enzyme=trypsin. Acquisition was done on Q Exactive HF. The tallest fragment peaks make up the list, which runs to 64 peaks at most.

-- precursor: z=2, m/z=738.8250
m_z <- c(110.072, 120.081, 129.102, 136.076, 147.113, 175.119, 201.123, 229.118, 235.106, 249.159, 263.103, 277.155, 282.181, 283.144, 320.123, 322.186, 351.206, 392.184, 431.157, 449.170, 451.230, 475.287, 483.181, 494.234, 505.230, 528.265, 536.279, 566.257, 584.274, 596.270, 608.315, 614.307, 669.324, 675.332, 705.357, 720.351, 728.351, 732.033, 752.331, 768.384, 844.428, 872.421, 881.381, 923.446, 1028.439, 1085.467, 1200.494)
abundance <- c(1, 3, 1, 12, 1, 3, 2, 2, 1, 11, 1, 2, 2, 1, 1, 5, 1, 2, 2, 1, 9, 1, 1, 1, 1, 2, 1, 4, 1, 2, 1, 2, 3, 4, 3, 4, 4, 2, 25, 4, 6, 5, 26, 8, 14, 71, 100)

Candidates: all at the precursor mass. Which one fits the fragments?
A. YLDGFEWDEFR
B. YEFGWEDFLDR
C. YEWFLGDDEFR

Option A, YLDGFEWDEFR.

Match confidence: 99%
Peak identities: y9 at 1200.494, y8 at 1085.467, y6 at 881.381, y5 at 752.331, y7 at 1028.439, immonium Y at 136.076, a2 at 249.159, y3 at 451.230, y2 at 322.186, y4 at 566.257, immonium F at 120.081, y1 at 175.119, internal-LD-CO at 201.123, internal-LD at 229.118, internal-EWD at 431.157, b3 at 392.184, b5 at 596.270, b2 at 277.155, internal-DGFE at 449.170, internal-DGF at 320.123